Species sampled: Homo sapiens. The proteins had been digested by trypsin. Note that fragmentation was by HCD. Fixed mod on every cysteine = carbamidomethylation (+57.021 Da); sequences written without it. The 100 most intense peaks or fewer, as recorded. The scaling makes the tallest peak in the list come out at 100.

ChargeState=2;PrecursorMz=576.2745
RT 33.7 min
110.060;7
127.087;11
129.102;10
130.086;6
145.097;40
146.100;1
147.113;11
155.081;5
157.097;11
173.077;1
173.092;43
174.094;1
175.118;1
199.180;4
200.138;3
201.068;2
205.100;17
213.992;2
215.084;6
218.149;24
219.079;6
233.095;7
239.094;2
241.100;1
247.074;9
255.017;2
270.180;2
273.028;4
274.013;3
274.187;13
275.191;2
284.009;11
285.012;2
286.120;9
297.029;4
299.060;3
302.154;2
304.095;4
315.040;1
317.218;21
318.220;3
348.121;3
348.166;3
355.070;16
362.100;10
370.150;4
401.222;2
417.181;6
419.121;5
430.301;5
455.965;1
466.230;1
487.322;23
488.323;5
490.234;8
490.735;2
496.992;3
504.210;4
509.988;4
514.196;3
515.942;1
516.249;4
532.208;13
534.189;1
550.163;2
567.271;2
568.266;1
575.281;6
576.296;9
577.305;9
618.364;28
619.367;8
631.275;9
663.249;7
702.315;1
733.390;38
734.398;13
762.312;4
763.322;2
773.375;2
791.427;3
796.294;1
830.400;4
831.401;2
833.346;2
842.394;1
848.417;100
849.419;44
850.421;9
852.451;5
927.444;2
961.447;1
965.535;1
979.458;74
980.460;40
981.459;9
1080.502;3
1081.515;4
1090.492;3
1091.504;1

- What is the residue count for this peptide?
  Peptide length = 11 residues.

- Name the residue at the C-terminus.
  Residue: lysine (K).

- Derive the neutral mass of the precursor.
  The value is 1150.534 Da, the product of (m/z − 1.00728) and 2.

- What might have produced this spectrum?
  ATMDDMGLVAK (confident, 99%)

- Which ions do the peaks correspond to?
  y1-H2O 129.102, y1-NH3 130.086, a2 145.097, a2 isotope 146.100, y1 147.113, b2-H2O 155.081, b2 173.092, b2 isotope 174.094, y2-H2O 200.138, int(TM-CO) 205.100, int(TM-H2O) 215.084, y2 218.149, int(MD-CO) 219.079, int(TM) 233.095, int(MD) 247.074, int(GLV) 270.180, b3-H2O 286.120, int(MGL) 302.154, int(DMG) 304.095, y3 317.218, y3 isotope 318.220, int(TMD) 348.121, int(MDD) 362.100, int(MGLV) 401.222, int(DMGL) 417.181, int(DDMG) 419.121, y4 430.301, y5 487.322, y5 isotope 488.323, y9 2+ 490.234, y9 2+ isotope 490.735, b5 534.189, precursor-H2O 2+ 567.271, y6 618.364, y6 isotope 619.367, y7 733.390, y7 isotope 734.398, y8-H2O 830.400, y8-H2O isotope 831.401, y8 848.417, y8 isotope 849.419, y8 2nd isotope 850.421, y9-H2O 961.447, y9 979.458, y9 isotope 980.460, y9 2nd isotope 981.459, y10 1080.502, y10 isotope 1081.515

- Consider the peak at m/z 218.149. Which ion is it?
  m/z 218.149 is y2: the last 2 residues (AK), charge 1+.

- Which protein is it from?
  Serine/threonine-protein phosphatase 2A regulatory subunit B'' subunit beta (PPP2R3B, Q9Y5P8), residues 160 to 170.